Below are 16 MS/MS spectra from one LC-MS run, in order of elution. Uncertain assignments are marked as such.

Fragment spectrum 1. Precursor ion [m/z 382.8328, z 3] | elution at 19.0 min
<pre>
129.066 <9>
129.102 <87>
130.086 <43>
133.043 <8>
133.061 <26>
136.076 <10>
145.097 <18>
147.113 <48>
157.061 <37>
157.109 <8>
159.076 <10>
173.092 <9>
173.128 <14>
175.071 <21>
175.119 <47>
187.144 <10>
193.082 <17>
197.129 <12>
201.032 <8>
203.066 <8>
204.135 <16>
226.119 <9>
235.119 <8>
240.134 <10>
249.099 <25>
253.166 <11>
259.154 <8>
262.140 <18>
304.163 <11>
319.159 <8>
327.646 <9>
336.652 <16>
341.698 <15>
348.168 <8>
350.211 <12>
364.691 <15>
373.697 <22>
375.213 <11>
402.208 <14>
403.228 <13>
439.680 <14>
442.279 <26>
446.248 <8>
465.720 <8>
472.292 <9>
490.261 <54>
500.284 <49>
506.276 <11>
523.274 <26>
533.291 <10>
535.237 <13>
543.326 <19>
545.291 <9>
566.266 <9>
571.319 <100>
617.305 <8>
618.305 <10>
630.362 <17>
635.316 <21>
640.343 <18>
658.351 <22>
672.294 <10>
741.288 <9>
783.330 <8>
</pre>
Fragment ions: 129.102: y(1)-18, 130.086: y(1)-17, 133.043: imm C(cam), 147.113: y(1), 262.140: y(2), 319.159: y(3), 327.646: y(6)-18^2+, 336.652: y(6)^2+, 535.237: y(5), 672.294: y(6)
Possible peptides:
- GC(cam)GSLHTDGDK | 0.85
Chemical formula: C44H71N15O19S | Explained intensity: 22% | Bond coverage: 5 of 10 | Taxon: Homo sapiens

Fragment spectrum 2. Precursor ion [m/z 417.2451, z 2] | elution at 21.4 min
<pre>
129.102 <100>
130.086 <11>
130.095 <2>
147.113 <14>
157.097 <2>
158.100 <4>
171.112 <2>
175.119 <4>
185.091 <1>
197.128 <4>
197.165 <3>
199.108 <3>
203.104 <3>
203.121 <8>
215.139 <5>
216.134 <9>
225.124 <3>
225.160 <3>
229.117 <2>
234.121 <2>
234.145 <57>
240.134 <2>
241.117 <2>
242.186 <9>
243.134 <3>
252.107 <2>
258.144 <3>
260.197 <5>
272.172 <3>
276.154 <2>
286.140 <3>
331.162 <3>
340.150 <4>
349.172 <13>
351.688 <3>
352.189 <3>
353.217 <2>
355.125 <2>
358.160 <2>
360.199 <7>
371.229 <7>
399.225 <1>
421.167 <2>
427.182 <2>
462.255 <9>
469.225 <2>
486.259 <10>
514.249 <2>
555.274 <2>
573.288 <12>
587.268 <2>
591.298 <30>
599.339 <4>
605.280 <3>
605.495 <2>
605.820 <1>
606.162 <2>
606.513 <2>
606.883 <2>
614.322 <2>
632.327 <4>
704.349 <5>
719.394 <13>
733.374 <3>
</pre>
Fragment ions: 129.102: y(1)-18, 130.086: y(1)-17, 147.113: y(1), 215.139: internal EI-28, 216.134: y(2)-18, 225.124: internal EI-18, 225.160: b(2)-17, 229.117: internal ID, 234.145: y(2), 240.134: internal KE-18, 242.186: b(2), 243.134: internal EI, 258.144: internal KE, 331.162: y(3)-18, 340.150: internal EID-18, 349.172: y(3), 351.688: y(6)-17^2+, 352.189: y(6)-17^2+ 13C, 353.217: b(3)-18, 358.160: internal EID, 360.199: y(6)^2+, 371.229: b(3), 462.255: y(4), 486.259: internal KEID, 573.288: y(5)-18, 591.298: y(5), 599.339: b(5), 719.394: y(6)
Possible peptides:
- LKEIDSK with an M+1 precursor | 0.99
Chemical formula: C36H65N9O13 | Explained intensity: 79% | Bond coverage: 6 of 6 | Taxon: Homo sapiens

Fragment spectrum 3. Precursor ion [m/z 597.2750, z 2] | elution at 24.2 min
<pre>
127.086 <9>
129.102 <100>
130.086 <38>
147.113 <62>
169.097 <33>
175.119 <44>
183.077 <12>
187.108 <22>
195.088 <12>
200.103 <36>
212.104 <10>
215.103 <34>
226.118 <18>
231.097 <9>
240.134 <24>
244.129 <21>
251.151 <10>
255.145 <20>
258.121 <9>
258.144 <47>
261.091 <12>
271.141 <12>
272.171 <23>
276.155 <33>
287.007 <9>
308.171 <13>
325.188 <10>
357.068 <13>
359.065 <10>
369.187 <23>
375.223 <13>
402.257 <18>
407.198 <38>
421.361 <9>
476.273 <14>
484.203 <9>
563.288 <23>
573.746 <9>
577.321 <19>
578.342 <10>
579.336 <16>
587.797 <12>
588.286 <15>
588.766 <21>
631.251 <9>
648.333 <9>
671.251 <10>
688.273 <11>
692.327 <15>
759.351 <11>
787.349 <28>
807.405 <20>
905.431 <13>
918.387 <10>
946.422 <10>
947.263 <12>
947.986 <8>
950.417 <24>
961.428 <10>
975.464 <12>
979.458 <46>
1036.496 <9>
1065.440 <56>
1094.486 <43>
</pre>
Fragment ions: 129.102: y(1)-18, 130.086: y(1)-17, 147.113: y(1), 226.118: b(2)-18, 244.129: b(2), 258.144: y(2)-18, 276.155: y(2), 407.198: y(3), 484.203: b(4)-18, 563.288: y(5), 588.766: prec-17^2+, 631.251: b(5), 671.251: b(6)-17, 688.273: b(6), 692.327: y(6), 759.351: a(7), 787.349: b(7), 918.387: b(8), 950.417: y(8), 1065.440: y(9)
Possible peptides:
- KDQ(deam)EEGVMEK | 0.90
Chemical formula: C48H80N12O21S | Explained intensity: 44% | Bond coverage: 8 of 9 | Taxon: Homo sapiens

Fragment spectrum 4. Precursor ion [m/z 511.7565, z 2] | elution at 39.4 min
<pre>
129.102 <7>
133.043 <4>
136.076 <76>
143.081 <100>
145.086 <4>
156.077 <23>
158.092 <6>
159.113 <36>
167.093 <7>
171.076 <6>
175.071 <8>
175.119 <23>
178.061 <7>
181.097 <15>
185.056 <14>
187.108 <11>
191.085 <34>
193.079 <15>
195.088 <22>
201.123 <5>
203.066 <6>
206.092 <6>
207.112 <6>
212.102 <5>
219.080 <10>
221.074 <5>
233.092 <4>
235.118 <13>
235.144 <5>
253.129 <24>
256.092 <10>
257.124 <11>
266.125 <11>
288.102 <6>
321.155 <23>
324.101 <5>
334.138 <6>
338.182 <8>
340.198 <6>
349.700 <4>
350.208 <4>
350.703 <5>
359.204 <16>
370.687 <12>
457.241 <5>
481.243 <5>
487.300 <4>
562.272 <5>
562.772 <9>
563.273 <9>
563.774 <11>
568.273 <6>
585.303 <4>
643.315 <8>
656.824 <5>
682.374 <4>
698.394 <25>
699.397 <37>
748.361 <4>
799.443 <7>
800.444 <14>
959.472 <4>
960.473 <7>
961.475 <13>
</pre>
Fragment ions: 136.076: imm Y, 156.077: y(1), 167.093: a(2), 195.088: b(2), 235.118: y(2)-18, 253.129: y(2), 266.125: b(3), 481.243: y(4)
Possible peptides:
- GHALYVEPH | 0.55

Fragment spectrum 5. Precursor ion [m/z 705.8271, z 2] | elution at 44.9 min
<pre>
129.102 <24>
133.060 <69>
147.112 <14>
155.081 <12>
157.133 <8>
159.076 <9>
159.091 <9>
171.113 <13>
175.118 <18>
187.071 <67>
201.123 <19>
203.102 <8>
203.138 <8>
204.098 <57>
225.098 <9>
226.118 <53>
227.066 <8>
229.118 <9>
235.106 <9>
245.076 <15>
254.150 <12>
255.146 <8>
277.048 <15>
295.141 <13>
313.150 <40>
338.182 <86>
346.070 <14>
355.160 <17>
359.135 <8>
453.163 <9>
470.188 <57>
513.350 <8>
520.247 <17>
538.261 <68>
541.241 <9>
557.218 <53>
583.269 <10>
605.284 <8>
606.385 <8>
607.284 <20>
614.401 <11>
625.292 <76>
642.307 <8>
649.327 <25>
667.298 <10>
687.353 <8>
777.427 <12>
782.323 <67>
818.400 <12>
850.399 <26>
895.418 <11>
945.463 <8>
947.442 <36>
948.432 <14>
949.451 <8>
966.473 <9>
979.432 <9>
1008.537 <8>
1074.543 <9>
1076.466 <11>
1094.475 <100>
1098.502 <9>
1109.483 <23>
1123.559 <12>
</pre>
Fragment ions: 133.060: y(1), 155.081: internal PG, 159.076: internal AS, 187.071: y(2)-17, 201.123: internal DI-28, 204.098: y(2), 226.118: internal PQ, 227.066: internal ED-18, 229.118: internal DI, 245.076: internal ED, 295.141: b(3)-18, 313.150: b(3), 355.160: internal PQE, 470.188: internal PQED, 520.247: b(6)-18, 538.261: b(6), 583.269: internal PQEDI, 607.284: b(7)-18, 625.292: b(7), 850.399: b(9), 1076.466: b(11)-18, 1094.475: b(11), 1098.502: y(11)
Possible peptides:
- SPQPGASPQEDIAN | 0.99
Chemical formula: C58H91N17O24 | Explained intensity: 54% | Bond coverage: 7 of 13 | Taxon: Homo sapiens

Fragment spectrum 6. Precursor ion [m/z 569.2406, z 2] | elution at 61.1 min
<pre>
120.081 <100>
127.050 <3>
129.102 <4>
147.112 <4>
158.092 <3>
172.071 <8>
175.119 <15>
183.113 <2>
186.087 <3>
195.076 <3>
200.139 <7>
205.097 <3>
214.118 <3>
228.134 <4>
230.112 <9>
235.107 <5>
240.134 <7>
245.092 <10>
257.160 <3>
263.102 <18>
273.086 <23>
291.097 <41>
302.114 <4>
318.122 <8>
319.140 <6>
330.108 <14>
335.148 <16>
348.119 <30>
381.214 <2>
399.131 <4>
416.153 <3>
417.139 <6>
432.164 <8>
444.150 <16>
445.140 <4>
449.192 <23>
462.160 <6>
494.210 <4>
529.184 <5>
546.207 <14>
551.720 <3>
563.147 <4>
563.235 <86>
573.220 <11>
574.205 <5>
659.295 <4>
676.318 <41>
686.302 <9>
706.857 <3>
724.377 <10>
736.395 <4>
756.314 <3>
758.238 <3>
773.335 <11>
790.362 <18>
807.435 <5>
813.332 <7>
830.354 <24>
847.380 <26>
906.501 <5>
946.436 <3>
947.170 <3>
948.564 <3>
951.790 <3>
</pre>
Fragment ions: 120.081: imm F, 158.092: y(1)-17, 172.071: internal GN, 175.119: y(1), 200.139: internal NI-28, 205.097: internal FG, 228.134: internal NI, 263.102: a(2), 273.086: b(2)-18, 291.097: b(2), 318.122: y(2)-17, 319.140: internal FGN, 330.108: b(3)-18, 335.148: y(2), 348.119: b(3), 432.164: y(3)-17, 444.150: b(4)-18, 449.192: y(3), 462.160: b(4), 546.207: y(4)-17, 563.235: y(4), 659.295: y(5)-17, 676.318: y(5), 773.335: y(6)-17, 790.362: y(6), 830.354: y(7)-17, 847.380: y(7)
Possible peptides:
- (fo)-DFGNINNC(cam)R | 0.85
Chemical formula: C45H68N16O17S | Explained intensity: 77% | Bond coverage: 7 of 8 | Taxon: Homo sapiens

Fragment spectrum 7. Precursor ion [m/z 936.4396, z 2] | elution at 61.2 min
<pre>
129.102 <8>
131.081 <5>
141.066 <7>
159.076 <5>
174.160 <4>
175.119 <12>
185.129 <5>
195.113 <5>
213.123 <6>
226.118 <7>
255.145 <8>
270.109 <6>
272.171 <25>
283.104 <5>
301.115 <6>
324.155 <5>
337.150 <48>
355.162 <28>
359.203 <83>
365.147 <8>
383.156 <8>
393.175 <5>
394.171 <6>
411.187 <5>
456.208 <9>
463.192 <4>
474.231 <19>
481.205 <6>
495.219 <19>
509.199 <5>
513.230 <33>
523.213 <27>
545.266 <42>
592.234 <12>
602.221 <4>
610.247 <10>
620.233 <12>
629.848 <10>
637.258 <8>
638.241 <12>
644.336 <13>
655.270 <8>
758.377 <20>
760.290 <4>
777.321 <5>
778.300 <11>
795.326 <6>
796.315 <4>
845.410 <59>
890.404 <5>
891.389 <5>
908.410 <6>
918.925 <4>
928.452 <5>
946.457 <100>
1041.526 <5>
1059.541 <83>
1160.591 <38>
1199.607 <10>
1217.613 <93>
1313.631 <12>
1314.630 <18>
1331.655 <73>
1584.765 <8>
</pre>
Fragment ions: 131.081: a(2), 141.066: b(2)-18, 159.076: b(2), 175.119: y(1), 255.145: y(2)-17, 270.109: b(3)-18, 272.171: y(2), 359.203: y(3), 383.156: internal EN(-nh3)GV, 474.231: y(4), 523.213: b(6)-18, 545.266: y(5), 637.258: b(7)-18, 638.241: b(7)-17, 644.336: y(6), 655.270: b(7), 758.377: y(7), 795.326: b(9)-18, 796.315: b(9)-17, 845.410: y(8), 908.410: b(10)-18, 928.452: y(9)-18, 946.457: y(9), 1041.526: y(10)-18, 1059.541: y(10), 1160.591: y(11), 1199.607: y(12)-18, 1217.613: y(12), 1314.630: y(13)-17, 1331.655: y(13), 1584.765: y(16)
Possible peptides:
- GTEN(-nh3)GVNGTLTSNVADSPR | 0.70

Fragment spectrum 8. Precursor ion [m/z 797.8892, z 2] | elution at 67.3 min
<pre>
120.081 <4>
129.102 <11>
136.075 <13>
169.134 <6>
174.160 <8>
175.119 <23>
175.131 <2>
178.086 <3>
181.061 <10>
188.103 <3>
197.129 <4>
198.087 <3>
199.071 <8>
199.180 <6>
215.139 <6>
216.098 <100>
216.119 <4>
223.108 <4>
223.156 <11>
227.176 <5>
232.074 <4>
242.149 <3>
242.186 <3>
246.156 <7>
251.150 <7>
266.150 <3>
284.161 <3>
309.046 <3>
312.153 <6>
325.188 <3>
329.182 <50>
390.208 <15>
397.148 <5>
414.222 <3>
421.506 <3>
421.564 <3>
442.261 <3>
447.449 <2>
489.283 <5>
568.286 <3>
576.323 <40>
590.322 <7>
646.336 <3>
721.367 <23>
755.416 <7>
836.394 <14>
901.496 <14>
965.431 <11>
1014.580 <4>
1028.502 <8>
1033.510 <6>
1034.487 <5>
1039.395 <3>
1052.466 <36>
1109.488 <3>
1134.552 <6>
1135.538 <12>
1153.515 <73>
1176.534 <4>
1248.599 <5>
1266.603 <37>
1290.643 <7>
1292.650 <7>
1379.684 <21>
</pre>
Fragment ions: 175.119: y(1), 188.103: a(2), 197.129: internal LT-18, 198.087: b(2)-18, 199.071: b(2)-17, 199.180: internal LL-28, 215.139: internal LT, 216.098: b(2), 227.176: internal LL, 242.149: internal QL, 312.153: b(3)-17, 329.182: b(3), 390.208: y(3), 442.261: b(4), 489.283: y(4), 590.322: y(5), 721.367: y(6), 836.394: y(7), 965.431: y(8), 1052.466: y(9), 1153.515: y(10), 1248.599: y(11)-18, 1266.603: y(11), 1379.684: y(12)
Possible peptides:
- SQLLTSEDMTVSQR | 0.99
Chemical formula: C64H111N19O26S | Explained intensity: 64% | Bond coverage: 11 of 13 | Taxon: Homo sapiens

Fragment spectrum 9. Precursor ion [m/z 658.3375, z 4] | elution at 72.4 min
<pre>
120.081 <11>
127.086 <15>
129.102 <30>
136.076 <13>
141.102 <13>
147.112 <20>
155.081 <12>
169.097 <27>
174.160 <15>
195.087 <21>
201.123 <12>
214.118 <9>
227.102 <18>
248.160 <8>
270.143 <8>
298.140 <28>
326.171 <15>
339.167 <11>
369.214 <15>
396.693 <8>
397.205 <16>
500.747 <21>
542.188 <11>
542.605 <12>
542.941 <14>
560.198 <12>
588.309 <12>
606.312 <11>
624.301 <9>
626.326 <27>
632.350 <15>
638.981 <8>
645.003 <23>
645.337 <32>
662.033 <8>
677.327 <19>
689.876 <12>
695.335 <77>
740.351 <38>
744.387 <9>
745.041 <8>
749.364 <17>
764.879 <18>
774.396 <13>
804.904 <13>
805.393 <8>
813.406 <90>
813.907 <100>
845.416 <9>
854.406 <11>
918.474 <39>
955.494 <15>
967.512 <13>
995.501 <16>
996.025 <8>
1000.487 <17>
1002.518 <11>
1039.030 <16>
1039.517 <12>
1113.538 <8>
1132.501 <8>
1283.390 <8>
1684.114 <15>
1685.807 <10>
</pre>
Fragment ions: 127.086: internal GP-28, 129.102: y(1)-18, 141.102: a(2), 147.112: y(1), 155.081: internal GP, 169.097: b(2), 227.102: internal PE, 270.143: a(3), 298.140: b(3), 326.171: internal PEV, 339.167: internal PSGP, 369.214: a(4), 397.205: b(4), 500.747: y(8)^2+, 542.605: y(14)^3+, 542.941: y(14)^3+ 13C, 626.326: internal PSGLRD, 645.003: y(17)^3+, 645.337: y(17)^3+ 13C, 677.327: b(8)-18, 695.335: b(8), 764.879: y(13)^2+, 774.396: y(6), 813.406: y(14)^2+, 813.907: y(14)^2+ 13C, 918.474: y(16)^2+, 1000.487: y(8), 1002.518: b(11), 1039.030: y(19)^2+
Possible peptides:
- APEVGPSGPPLPSGLRDPEC(cam)RPVDK with an M+3 precursor | 0.98
Chemical formula: C113H183N33O37S | Explained intensity: 64% | Bond coverage: 11 of 24 | Taxon: Homo sapiens

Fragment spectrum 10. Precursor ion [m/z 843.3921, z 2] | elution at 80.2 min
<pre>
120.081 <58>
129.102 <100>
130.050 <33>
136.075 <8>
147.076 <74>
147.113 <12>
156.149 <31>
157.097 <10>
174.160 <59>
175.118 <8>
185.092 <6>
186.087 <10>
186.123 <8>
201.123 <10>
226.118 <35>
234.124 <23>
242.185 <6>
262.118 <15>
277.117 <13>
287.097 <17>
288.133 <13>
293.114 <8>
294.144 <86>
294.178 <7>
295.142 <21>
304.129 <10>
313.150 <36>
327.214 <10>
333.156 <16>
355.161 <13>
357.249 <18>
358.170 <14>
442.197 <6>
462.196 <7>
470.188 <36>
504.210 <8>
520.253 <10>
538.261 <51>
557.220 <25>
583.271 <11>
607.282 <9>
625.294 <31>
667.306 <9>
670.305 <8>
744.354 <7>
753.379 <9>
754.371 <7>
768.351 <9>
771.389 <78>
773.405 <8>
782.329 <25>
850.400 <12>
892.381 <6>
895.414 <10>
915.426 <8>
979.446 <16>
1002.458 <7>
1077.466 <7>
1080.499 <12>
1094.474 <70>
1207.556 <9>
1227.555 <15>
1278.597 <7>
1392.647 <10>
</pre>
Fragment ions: 120.081: imm F, 130.050: y(1)-17, 147.076: y(1), 157.097: a(2), 185.092: b(2), 186.087: internal AN, 226.118: internal PQ, 234.124: internal NF-28, 262.118: internal NF, 277.117: y(2)-17, 294.144: y(2), 295.142: b(3)-18, 313.150: b(3), 333.156: internal ANF, 355.161: internal PQE, 462.196: y(4)-17, 470.188: internal PQED, 520.253: b(6)-18, 538.261: b(6), 583.271: internal PQEDI, 607.282: b(7)-18, 625.294: b(7), 850.400: b(9), 979.446: b(10), 1094.474: b(11), 1207.556: b(12), 1278.597: b(13), 1392.647: b(14)
Possible peptides:
- SPQPGASPQEDIANFQ | 0.99
Chemical formula: C72H108N20O27 | Explained intensity: 55% | Bond coverage: 11 of 15 | Taxon: Homo sapiens

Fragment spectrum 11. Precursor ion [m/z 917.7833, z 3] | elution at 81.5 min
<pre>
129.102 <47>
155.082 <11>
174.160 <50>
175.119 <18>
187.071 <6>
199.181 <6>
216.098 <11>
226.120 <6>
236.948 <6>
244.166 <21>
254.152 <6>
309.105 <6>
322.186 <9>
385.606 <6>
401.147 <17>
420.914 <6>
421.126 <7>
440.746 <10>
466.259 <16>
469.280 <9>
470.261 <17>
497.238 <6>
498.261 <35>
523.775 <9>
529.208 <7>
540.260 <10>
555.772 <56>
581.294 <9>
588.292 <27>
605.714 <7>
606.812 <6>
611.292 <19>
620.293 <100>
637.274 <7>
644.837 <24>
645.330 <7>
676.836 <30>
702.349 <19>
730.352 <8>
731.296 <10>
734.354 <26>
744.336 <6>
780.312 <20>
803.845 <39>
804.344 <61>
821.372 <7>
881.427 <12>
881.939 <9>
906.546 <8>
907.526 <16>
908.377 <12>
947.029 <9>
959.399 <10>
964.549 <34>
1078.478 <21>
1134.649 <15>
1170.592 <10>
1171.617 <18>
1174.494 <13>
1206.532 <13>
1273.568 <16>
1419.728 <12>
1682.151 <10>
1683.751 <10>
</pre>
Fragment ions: 129.102: y(1)-18, 244.166: y(2), 470.261: y(4), 581.294: y(5)-17, 731.296: b(6), 907.526: y(8), 959.399: b(8), 964.549: y(9), 1134.649: y(11), 1174.494: b(10), 1273.568: b(11)
Possible peptides:
- TREDNDLDSQVSQEGLGPVLQPQ(deam)PK | 0.85
Chemical formula: C115H187N33O45 | Explained intensity: 19% | Bond coverage: 9 of 24 | Taxon: Homo sapiens

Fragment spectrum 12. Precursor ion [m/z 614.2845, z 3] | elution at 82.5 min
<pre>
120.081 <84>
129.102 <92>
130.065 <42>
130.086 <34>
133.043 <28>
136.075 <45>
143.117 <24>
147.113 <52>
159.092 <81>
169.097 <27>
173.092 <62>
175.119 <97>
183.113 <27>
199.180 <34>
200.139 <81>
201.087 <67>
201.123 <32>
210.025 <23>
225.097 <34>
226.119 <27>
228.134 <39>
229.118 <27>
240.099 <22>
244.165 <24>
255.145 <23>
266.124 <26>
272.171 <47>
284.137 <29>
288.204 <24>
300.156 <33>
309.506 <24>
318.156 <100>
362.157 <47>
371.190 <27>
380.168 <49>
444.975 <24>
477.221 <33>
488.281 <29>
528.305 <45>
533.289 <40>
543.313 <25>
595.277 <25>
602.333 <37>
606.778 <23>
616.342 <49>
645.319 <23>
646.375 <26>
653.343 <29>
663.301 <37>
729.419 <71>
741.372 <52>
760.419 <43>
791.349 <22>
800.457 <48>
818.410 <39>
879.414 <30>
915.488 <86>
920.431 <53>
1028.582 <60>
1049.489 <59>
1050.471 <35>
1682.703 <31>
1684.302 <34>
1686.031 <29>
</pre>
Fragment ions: 133.043: imm C(cam), 159.092: imm W, 175.119: y(1), 266.124: b(2), 362.157: b(3)-18, 380.168: b(3), 477.221: b(4), 533.289: y(4), 646.375: y(5), 663.301: b(5), 760.419: y(6), 791.349: b(6), 920.431: y(7), 1049.489: y(8)
Possible peptides:
- HQNPWQEC(cam)NLNLMR with an M+1 precursor | 0.99
Chemical formula: C77H118N26O23S2 | Explained intensity: 24% | Bond coverage: 10 of 13 | Taxon: Homo sapiens

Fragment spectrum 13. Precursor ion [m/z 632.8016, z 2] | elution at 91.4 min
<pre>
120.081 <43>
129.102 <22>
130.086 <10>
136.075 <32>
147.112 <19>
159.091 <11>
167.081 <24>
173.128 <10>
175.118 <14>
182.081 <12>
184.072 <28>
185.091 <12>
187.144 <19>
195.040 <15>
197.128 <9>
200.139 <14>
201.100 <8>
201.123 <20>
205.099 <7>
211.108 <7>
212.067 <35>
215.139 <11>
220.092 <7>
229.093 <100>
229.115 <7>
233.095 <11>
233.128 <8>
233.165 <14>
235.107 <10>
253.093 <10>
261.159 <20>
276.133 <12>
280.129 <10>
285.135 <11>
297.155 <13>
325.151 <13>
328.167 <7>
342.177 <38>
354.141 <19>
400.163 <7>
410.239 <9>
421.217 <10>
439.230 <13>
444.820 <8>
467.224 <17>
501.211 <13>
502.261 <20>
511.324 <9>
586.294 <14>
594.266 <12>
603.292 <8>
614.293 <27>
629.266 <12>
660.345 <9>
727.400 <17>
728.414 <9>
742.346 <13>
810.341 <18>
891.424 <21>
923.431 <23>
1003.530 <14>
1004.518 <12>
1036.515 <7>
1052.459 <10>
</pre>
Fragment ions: 120.081: imm F, 136.075: imm Y, 182.081: y(1), 201.100: a(2), 212.067: b(2)-17, 229.093: b(2), 325.151: b(3)-17, 342.177: b(3), 354.141: internal TDH, 400.163: internal DHF, 467.224: internal LTDH, 501.211: internal TDHF, 594.266: y(4), 810.341: y(6), 923.431: y(7), 1036.515: y(8)
Possible peptides:
- NNILTDHFQY | 0.99
Chemical formula: C57H81N15O18 | Explained intensity: 39% | Bond coverage: 5 of 9 | Taxon: Homo sapiens

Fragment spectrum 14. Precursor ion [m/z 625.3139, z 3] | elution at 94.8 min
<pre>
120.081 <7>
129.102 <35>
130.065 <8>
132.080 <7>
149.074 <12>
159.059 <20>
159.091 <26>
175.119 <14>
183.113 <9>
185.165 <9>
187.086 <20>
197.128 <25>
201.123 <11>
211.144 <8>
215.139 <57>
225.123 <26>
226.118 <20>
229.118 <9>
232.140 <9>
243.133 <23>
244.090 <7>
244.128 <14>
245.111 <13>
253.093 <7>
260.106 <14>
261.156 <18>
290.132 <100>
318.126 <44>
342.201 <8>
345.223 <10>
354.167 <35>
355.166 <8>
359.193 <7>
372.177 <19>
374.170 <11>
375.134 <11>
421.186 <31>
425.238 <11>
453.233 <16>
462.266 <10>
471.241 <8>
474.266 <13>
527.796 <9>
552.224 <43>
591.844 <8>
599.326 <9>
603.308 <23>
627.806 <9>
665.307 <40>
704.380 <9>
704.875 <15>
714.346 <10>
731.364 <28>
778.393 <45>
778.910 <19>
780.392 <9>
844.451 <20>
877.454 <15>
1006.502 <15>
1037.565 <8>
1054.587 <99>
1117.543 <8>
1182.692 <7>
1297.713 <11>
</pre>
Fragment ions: 159.091: imm W, 175.119: y(1), 232.140: y(2), 290.132: a(2), 318.126: b(2), 345.223: y(3), 354.167: internal EEL-18, 372.177: internal EEL, 375.134: internal MQD, 474.266: y(4), 527.796: y(9)^2+, 591.844: y(10)^2+, 603.308: y(5), 627.806: b(10)-17^2+, 704.380: y(12)-18^2+, 704.875: y(12)-17^2+, 714.346: y(6)-17, 731.364: y(6), 778.910: y(13)^2+, 844.451: y(7), 1037.565: y(9)-17, 1054.587: y(9), 1182.692: y(10), 1297.713: y(11)
Possible peptides:
- MWMQDKPLLQEELGR | 0.99
Chemical formula: C82H132N22O24S2 | Explained intensity: 45% | Bond coverage: 11 of 14 | Taxon: Homo sapiens

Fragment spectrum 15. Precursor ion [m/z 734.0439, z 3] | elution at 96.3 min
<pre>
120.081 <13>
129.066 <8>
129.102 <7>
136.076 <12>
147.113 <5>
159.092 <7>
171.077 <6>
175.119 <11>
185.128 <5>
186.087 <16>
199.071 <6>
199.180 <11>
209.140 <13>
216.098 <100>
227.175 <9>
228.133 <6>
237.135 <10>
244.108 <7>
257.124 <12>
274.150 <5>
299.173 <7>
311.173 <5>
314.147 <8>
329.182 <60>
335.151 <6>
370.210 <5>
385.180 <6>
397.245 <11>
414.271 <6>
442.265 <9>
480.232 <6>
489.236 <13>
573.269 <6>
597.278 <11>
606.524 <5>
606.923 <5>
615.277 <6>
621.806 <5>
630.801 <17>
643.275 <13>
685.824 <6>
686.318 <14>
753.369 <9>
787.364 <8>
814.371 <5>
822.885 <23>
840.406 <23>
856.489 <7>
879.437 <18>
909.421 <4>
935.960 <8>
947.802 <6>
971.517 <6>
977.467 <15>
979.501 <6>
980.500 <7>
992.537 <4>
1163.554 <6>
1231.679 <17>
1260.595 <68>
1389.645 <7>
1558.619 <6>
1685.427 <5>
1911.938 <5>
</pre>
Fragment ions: 136.076: imm Y, 159.092: imm W, 175.119: y(1), 185.128: internal IA, 186.087: internal AN, 199.071: b(2)-17, 199.180: internal LL-28, 216.098: b(2), 227.175: internal LL, 228.133: internal NL, 257.124: internal ANA, 299.173: internal IAN, 311.173: b(3)-18, 314.147: internal NAQ, 329.182: b(3), 335.151: y(2), 370.210: internal IANA, 385.180: internal ANAQ, 414.271: a(4), 442.265: b(4), 480.232: y(8)-18^2+, 489.236: y(8)^2+, 573.269: y(9)-18^2+, 597.278: y(4), 621.806: y(10)-18^2+, 630.801: y(10)^2+, 685.824: y(11)-18^2+, 686.318: y(11)-17^2+, 753.369: y(6), 787.364: y(13)^2+, 814.371: y(14)-17^2+, 822.885: y(14)^2+, 840.406: y(7), 879.437: y(15)^2+, 935.960: y(16)^2+, 977.467: y(8), 1163.554: y(9), 1260.595: y(10)
Possible peptides:
- TNLLIANAQPWHSGVYVC(cam)R with an M+1 precursor | 0.99
Chemical formula: C98H151N29O27S | Explained intensity: 74% | Bond coverage: 13 of 18 | Taxon: Homo sapiens

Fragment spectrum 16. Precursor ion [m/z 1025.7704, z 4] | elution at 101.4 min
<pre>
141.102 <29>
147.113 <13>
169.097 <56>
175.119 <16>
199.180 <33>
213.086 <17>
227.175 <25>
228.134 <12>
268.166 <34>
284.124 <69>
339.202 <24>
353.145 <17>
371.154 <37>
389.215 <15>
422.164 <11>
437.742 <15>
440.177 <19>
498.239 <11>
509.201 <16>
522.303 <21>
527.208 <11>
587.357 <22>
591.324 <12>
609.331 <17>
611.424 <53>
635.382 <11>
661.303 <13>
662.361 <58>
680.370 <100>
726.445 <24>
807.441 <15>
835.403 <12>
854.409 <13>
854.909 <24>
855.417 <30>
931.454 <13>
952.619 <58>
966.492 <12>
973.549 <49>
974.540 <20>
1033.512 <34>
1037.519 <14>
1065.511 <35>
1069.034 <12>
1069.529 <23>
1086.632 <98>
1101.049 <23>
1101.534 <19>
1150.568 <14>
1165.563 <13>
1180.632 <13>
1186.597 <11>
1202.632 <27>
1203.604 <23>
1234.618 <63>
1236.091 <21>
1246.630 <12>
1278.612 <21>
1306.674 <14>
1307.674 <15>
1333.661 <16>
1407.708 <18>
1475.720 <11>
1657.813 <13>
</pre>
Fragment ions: 147.113: y(1), 268.166: internal PAV, 284.124: internal PAD, 339.202: internal PAVA, 371.154: internal PADS, 389.215: b(8)^2+, 437.742: b(9)^2+, 498.239: y(4), 522.303: b(5), 591.324: b(6)-18, 609.331: b(6), 661.303: y(5), 662.361: b(7)-18, 680.370: b(7), 973.549: b(10), 1033.512: y(17)-64^2+, 1065.511: y(17)^2+, 1069.034: y(18)-64^2+, 1069.529: y(18)-64^2+ 13C, 1086.632: b(11), 1101.049: y(18)^2+, 1150.568: y(9), 1234.618: y(21)^2+, 1333.661: b(27)-18^2+, 1407.708: y(12)-64, 1657.813: y(13)
Possible peptides:
- AVTLHSAPPVLPADSSSPAVAPDLFWGTYRPHVYFGM(ox)K with an M+2 precursor | 0.90
Chemical formula: C191H281N47O52S | Explained intensity: 52% | Bond coverage: 15 of 37 | Taxon: Homo sapiens

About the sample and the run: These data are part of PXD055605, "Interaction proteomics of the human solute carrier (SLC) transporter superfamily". The sample derives from Homo sapiens. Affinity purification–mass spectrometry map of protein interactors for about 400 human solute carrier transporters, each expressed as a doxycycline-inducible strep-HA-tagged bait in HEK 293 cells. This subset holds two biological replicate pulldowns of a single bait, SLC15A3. The sample: strain: HEK 293 Jump In T-REx; material: cells; genotype: overexpression of strep-HA-tagged SLC15A3; treatment: doxycycline induction; dose: 1 µg/mL doxycycline; time: 24 h induction; medium: high-glucose DMEM with 10% FBS; extract: StrepTactin affinity purification. The digestion used trypsin. These are HCD spectra acquired on Q Exactive.